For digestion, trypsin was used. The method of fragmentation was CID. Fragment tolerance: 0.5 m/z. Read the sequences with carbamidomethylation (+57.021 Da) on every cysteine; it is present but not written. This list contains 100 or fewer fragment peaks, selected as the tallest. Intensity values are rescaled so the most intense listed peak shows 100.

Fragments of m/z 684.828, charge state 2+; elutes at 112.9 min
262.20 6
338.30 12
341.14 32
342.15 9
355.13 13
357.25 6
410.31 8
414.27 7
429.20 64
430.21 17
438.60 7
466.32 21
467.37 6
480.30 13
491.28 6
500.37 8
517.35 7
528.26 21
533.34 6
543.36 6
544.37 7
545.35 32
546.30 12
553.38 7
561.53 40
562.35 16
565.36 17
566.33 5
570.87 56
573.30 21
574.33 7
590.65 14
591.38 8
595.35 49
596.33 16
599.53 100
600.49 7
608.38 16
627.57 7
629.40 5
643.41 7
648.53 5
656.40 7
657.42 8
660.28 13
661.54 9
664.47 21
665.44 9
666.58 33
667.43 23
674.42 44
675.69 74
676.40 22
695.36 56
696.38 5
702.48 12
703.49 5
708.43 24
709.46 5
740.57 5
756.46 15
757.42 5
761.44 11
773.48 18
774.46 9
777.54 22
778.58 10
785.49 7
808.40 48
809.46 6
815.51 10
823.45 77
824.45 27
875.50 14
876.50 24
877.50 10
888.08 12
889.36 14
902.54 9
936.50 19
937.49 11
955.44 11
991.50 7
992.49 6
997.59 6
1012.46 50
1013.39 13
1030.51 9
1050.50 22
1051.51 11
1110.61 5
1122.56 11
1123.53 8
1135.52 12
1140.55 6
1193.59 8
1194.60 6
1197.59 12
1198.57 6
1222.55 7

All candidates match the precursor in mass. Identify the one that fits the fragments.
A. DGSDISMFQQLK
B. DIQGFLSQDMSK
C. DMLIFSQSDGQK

B fits best. Series b and y, matched ions: 2 for A, 17 for B and 4 for C.

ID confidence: confident
Annotated peaks:
m/z 675.69: p-H2O++
m/z 695.36: y6
m/z 570.87: y10++
m/z 1012.46: y9
m/z 808.40: y7
m/z 674.42: b6
m/z 608.38: y5
m/z 889.36: b8
m/z 480.30: y4
m/z 1013.39: y9 isotope
m/z 1135.52: b10
m/z 955.44: y8
m/z 1122.56: y10-H2O
m/z 761.44: b7
m/z 657.42: b6-NH3
m/z 656.40: b6-H2O
m/z 1222.55: b11
m/z 544.37: b5-NH3
m/z 414.27: b4
m/z 809.46: y7 isotope
m/z 357.25: b3
m/z 543.36: b5-H2O
m/z 1140.55: y10
m/z 533.34: a5
m/z 696.38: y6 isotope